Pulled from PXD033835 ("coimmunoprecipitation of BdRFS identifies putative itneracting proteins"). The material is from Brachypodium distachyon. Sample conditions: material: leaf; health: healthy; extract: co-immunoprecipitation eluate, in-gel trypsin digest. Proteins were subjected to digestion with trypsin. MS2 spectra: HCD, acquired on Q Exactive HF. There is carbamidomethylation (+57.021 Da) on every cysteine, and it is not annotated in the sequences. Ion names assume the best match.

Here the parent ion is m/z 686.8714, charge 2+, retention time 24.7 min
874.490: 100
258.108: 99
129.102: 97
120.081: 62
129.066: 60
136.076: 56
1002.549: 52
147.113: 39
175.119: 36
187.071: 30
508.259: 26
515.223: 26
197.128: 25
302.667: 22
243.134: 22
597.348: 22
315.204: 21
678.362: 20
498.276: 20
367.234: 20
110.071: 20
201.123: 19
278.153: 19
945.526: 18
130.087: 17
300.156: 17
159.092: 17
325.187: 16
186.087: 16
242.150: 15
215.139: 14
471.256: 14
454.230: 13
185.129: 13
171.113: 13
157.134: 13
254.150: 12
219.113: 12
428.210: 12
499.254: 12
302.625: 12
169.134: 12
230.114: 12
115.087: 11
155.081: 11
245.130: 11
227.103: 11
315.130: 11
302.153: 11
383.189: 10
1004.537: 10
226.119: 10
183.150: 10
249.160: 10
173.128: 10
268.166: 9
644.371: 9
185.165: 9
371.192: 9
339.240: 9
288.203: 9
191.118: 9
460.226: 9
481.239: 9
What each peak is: 147.11 y1 +K | 278.15 y2 +M | 508.26 y4 +MV | 678.36 y6 +GI | 874.49 y8 +PV | 945.53 y9 +A | 1002.55 y10 +G | 129.07 b2 +AG | 258.11 b3 +E | 371.19 b4 +L | 428.21 b5 +G | 499.25 b6 +A | 129.10 y1-18 | 130.09 y1-17 | 481.24 b6-18 | 230.11 a3 | 471.26 a6 | 226.12 int GAP | 242.15 int LGA | 254.15 int PVG | 268.17 int APV | 300.16 int GEL | 302.15 int GIM | 325.19 int GAPV | 367.23 int PVGI | 498.28 int PVGIM
Best match: AGELGAPVGIMVMK (confidence 99%)
Modified residues: none
Molecular formula: C60H105N15O17S2
Theoretical neutral mass: 1371.7254 Da
Mass error: +2.1 ppm
Intensity explained: 53%
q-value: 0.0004
Source protein: Amidohydrolase-related domain-containing protein (LOC100842192, I1IX63)
Protein positions: 194-207
Organism: Brachypodium distachyon
Neutral mass: 1371.728 Da
Residues the ladder does not order: A1-G2, P7-V8, G9-I10, M11-V12